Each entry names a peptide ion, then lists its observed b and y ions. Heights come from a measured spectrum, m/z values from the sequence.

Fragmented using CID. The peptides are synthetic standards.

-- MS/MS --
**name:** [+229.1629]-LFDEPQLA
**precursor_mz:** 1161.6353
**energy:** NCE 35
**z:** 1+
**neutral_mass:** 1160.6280
#m/z | интенсивность | отнесение
343.254 | 4 | b1
428.250 | 2 | y4
490.323 | 10 | b2
605.350 | 100 | b3
734.392 | 92 | b4
831.445 | 3 | b5
959.504 | 37 | b6
1072.588 | 56 | b7

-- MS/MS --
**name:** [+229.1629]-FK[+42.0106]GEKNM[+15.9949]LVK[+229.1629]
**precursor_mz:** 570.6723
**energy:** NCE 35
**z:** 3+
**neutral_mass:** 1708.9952
#m/z | интенсивность | отнесение
367.208 | 2 | b4^2+
368.235 | 3 | y4^2+
376.276 | 90 | y1
377.239 | 16 | b1
425.257 | 5 | y5^2+
431.255 | 19 | b5^2+
475.344 | 100 | y2
488.277 | 22 | b6^2+
489.304 | 5 | y6^2+
547.344 | 4 | b2
553.826 | 26 | y7^2+
561.794 | 43 | b7^2+
588.428 | 54 | y3
604.366 | 50 | b3
618.336 | 53 | b8^2+
667.871 | 51 | b9^2+
733.408 | 2 | b4
735.464 | 13 | y4
849.507 | 11 | y5
861.503 | 8 | b5
975.546 | 4 | b6
977.602 | 2 | y6
1106.644 | 1 | y7

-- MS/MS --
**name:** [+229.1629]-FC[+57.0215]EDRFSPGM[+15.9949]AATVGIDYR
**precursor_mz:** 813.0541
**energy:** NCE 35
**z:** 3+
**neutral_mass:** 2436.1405
#m/z | интенсивность | отнесение
338.182 | 44 | y2
586.274 | 2 | b7^2+
623.315 | 2 | y5
663.311 | 2 | b9^2+
666.312 | 5 | b3
722.383 | 2 | y6
736.829 | 2 | b10^2+
772.347 | 4 | b11^2+
781.339 | 20 | b4
828.912 | 5 | y15^2+
858.390 | 4 | b13^2+
886.425 | 5 | y16^2+
894.468 | 2 | y8
907.924 | 5 | b14^2+
936.435 | 4 | b15^2+
965.505 | 2 | y9
992.977 | 4 | b16^2+
1050.490 | 100 | b17^2+
1132.022 | 2 | b18^2+
1171.540 | 2 | b7

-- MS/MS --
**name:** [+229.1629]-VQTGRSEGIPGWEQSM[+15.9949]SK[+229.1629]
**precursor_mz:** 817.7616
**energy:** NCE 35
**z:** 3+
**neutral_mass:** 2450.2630
#m/z | интенсивность | отнесение
376.276 | 75 | y1
463.308 | 25 | y2
494.275 | 75 | b7^2+
522.785 | 25 | b8^2+
579.327 | 75 | b9^2+
615.366 | 75 | b4
647.819 | 100 | y9^2+
656.365 | 25 | b11^2+
749.404 | 50 | b12^2+
771.467 | 25 | b5
877.955 | 50 | b14^2+
921.471 | 25 | b15^2+
1062.023 | 25 | y17^2+
1140.556 | 25 | y7
1157.648 | 75 | b9

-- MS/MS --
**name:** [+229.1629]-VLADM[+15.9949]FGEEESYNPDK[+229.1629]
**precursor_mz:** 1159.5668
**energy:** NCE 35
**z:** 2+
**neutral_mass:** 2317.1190
#m/z | интенсивность | отнесение
376.276 | 46 | y1
442.323 | 15 | b2
513.360 | 15 | b3
588.355 | 62 | y3
628.387 | 100 | b4
702.398 | 31 | y4
775.422 | 8 | b5
865.462 | 15 | y5
922.491 | 15 | b6
952.494 | 38 | y6
1081.536 | 31 | y7
1108.555 | 15 | b8
1210.579 | 23 | y8
1237.597 | 15 | b9
1339.621 | 8 | y9
1366.640 | 15 | b10
1396.643 | 31 | y10
1543.711 | 15 | y11
1616.735 | 8 | b12
1690.747 | 31 | y12
1730.778 | 23 | b13
1942.858 | 23 | b15